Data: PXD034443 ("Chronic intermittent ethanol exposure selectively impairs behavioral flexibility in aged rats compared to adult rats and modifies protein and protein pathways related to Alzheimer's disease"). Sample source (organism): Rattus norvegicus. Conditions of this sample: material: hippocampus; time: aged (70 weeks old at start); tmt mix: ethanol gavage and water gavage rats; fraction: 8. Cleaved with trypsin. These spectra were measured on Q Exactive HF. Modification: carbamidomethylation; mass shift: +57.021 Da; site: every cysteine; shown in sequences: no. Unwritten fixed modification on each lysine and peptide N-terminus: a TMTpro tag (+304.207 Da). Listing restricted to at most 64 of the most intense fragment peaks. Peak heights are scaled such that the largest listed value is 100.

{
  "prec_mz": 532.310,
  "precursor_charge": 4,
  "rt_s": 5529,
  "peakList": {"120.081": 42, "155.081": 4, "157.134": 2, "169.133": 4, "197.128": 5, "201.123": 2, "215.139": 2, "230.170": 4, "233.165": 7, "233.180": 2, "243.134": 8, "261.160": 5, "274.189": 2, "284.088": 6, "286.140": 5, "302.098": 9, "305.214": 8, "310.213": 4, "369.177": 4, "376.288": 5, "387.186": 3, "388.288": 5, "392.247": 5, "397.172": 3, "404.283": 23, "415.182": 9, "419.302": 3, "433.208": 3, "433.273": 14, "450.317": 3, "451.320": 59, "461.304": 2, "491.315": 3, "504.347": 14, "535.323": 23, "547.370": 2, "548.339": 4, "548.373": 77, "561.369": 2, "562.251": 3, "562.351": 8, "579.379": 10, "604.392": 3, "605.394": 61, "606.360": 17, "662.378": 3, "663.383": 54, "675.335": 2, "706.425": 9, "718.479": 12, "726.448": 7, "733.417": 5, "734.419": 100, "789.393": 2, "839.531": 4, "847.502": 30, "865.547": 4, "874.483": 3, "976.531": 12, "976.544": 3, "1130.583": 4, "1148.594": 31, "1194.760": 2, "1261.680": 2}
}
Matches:
#1 VMAGALEGDIFIGPK, 0.50
#2 VMAGALEGDLFIGPK, 0.50
The I/L forms fit the peaks equally well.
Observed mass: 2125.211 Da
Fragment ions under the best match: {"immonium F": 120.081, "internal-GP": 155.081, "internal-LE-CO": 215.139, "internal-IF-CO": 233.165, "internal-LE": 243.134, "internal-IF": 261.160, "internal-EGD-H2O": 284.088, "internal-GDI": 286.140, "internal-EGD": 302.098, "whole tag": 305.214, "a1": 376.288, "b1": 404.283, "internal-LEGD": 415.182, "internal-GDIF": 433.208, "y5²⁺": 433.273, "y1": 451.320, "b2": 535.323, "y2": 548.373, "y3": 605.394, "b3": 606.360, "b4": 663.383, "a5": 706.425, "y4": 718.479, "b5": 734.419, "b6": 847.502, "y5": 865.547, "b7": 976.544, "b9-H2O": 1130.583, "b9": 1148.594, "b10": 1261.680}